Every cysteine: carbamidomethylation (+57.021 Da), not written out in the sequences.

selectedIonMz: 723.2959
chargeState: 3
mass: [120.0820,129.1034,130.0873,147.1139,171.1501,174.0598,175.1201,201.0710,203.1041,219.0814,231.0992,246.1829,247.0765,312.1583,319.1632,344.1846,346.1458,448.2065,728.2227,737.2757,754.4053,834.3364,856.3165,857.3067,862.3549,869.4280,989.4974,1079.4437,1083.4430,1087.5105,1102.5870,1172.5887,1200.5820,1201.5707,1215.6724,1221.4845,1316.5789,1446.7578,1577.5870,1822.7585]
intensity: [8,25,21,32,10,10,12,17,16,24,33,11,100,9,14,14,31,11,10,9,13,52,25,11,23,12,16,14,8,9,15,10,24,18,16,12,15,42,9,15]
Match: none found

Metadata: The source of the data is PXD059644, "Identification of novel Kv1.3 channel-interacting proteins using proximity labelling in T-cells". Sample: Homo sapiens. Experimental condition: strain: Jurkat clone E6-1; material: cells; medium: RPMI-1640 with 10% FBS. For digestion, trypsin was used. Measured on Q Exactive. Multiply charged fragments may be listed at their singly charged m/z, since the data were charge-deconvoluted.